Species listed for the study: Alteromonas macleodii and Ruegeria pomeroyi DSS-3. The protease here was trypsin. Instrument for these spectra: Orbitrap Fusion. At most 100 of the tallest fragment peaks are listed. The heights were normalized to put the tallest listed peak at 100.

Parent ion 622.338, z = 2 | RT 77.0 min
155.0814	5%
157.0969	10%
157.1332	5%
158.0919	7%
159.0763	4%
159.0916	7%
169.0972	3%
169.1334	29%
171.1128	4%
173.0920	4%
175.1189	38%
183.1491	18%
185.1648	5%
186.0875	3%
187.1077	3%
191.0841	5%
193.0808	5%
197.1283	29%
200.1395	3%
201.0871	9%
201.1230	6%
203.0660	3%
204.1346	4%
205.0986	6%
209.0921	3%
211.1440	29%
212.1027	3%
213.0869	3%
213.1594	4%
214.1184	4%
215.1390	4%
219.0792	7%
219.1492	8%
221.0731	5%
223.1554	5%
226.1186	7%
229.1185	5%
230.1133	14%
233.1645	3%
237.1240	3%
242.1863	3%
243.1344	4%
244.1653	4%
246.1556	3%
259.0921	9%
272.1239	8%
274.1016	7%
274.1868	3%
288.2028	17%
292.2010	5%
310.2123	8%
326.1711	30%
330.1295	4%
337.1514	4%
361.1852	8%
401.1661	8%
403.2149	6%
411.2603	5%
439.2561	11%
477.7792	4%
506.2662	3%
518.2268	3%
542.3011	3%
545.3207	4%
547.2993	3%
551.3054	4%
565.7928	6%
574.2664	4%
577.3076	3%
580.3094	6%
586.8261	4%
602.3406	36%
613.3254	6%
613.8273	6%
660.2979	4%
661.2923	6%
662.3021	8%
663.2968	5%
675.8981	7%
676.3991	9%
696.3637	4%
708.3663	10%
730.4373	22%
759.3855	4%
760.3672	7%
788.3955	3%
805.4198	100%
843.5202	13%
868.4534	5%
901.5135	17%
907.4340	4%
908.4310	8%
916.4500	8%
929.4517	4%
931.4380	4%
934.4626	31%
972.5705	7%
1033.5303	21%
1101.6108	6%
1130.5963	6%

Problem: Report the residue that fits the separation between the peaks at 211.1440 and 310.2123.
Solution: Difference 99.0683, in line with valine (V) (residue mass 99.0684).

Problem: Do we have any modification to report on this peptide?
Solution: No, none.

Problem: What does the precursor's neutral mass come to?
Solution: Using (m/z − 1.00728) × 2, the mass is 1242.661 Da.

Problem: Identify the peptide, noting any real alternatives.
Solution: LPVEPGAYEIR
Est. probability: 0.99

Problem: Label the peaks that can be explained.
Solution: [(175.1189, "y1"), (288.2028, "y2"), (580.3094, "y4"), (708.3663, "y6"), (805.4198, "y7"), (403.2149, "y7++"), (934.4626, "y8"), (1033.5303, "y9"), (565.7928, "y10++"), (211.1440, "b2"), (310.2123, "b3"), (439.2561, "b4"), (158.0919, "y1-NH3"), (788.3955, "y7-NH3"), (916.4500, "y8-H2O"), (292.2010, "b3-H2O"), (183.1491, "a2"), (411.2603, "a4"), (613.8273, "parent-NH3++"), (155.0814, "int. PG"), (169.1334, "int. PV-CO"), (197.1283, "int. PV"), (201.1230, "int. VE-CO"), (215.1390, "int. EI-CO"), (226.1186, "int. PGA"), (229.1185, "int. VE"), (243.1344, "int. EI"), (326.1711, "int. PVE"), (518.2268, "int. PGAYE")]

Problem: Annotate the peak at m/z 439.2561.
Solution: mz=439.2561; ion=b4; description=the first 4 residues (LPVE), charge 1+

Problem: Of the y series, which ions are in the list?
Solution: y1, y2, y4, y6, y7, y8, y9 and y10.